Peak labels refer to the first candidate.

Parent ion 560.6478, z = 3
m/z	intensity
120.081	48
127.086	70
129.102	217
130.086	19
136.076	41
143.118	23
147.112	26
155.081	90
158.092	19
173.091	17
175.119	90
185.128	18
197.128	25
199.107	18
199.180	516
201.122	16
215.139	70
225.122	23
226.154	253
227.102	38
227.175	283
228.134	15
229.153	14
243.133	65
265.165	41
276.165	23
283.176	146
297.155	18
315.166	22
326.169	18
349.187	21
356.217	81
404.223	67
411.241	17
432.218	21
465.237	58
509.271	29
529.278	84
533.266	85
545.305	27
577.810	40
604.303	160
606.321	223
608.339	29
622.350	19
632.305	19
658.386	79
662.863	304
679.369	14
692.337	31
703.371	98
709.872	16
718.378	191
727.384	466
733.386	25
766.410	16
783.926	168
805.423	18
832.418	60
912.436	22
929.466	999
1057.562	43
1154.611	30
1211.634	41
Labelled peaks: 175.12 y1 +R, 276.17 y2 +T, 404.22 y3 +Q, 533.27 y4 +Q(+0.98), 604.30 y5 +A, 703.37 y6 +V, 832.42 y7 +E, 929.47 y8 +P, 465.24 y8^2+, 1057.56 y9 +K, 529.28 y9^2+, 1154.61 y10 +P, 577.81 y10^2+, 1211.63 y11 +G, 606.32 y11^2+, 662.86 y12^2+ +L, 727.38 y13^2+ +E, 783.93 y14^2+ +L, 227.18 b2 +LL, 356.22 b3 +E, 158.09 y1-NH3, 912.44 y8-NH3, 718.38 y13-H2O^2+, 199.18 a2, 127.09 internal GP-CO, 155.08 internal GP, 199.11 internal PE-CO, 215.14 internal LE-CO, 225.12 internal LE-H2O, 226.15 internal PK, 227.10 internal PE, 243.13 internal LE, 283.18 internal GPK, 326.17 internal PEV, 622.35 internal PKPEVA
Possible sequences:
1) LLELGPKPEVAQ(+0.98)QTR, fairly high, 95%
Formula: C74H126N20O24; Calculated mass: 1678.9254 Da; Error: -2.3 ppm; Intensity explained: 84%; Bonds covered: 14 of 14; Organism: Homo sapiens

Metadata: The biological material was derived from Homo sapiens. Sample conditions: run type: fraction series; strain: HEK293; material: cells; dose: 250 µg peptide; fraction: 05. Enzyme used for proteolysis: trypsin. Note that fragmentation was by HCD.